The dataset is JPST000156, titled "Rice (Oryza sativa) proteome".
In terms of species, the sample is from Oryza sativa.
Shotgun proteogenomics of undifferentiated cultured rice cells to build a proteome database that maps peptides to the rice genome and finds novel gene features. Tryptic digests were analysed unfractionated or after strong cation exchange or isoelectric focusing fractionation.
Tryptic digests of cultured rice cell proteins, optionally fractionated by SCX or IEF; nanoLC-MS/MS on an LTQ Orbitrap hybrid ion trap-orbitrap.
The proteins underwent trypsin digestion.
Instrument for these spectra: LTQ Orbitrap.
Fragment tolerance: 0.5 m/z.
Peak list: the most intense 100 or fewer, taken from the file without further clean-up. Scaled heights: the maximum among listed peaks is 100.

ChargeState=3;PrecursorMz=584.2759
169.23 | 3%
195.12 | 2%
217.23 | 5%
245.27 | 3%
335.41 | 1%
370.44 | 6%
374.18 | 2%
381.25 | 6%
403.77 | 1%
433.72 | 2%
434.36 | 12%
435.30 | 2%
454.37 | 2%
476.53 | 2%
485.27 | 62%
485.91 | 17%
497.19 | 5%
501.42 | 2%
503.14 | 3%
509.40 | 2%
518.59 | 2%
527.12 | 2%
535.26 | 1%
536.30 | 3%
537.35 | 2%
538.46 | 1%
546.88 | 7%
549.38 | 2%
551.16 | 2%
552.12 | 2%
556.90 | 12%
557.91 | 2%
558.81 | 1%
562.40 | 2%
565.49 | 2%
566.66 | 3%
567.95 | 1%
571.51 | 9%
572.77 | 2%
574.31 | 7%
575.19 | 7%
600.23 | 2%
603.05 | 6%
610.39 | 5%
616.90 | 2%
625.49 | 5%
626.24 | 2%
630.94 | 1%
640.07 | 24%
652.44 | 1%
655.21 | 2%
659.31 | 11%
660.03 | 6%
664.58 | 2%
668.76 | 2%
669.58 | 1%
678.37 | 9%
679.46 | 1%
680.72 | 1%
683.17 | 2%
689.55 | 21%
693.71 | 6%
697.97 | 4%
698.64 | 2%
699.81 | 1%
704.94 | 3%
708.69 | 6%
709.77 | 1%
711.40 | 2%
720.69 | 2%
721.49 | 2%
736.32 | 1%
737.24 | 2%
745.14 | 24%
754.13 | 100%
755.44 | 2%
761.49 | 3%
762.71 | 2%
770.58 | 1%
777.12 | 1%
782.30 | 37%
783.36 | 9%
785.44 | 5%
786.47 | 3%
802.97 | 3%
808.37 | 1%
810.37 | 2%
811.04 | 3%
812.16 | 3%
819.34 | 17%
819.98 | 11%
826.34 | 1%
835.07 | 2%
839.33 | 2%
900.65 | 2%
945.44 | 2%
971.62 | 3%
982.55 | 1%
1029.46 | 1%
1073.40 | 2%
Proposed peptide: LMEVHGDYKEDVGMK (99%)
Intensity explained: 60%; Backbone bonds with an ion: 9 of 14; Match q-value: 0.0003; Measured neutral mass: 1749.806 Da
Fragment assignments: 217.23 [a2], 245.27 [b2], 434.36 [y4], 435.30 [y4 isotope], 485.27 [y8 2+], 571.51 [y10 2+], 610.39 [b5], 640.07 [y11 2+], 659.31 [b11 2+], 678.37 [y6], 679.46 [y6 isotope], 689.55 [y12 2+], 745.14 [y13-H2O 2+], 754.13 [y13 2+], 782.30 [b7], 783.36 [b7 isotope], 802.97 [b14 2+], 819.34 [y14 2+], 1073.40 [b9]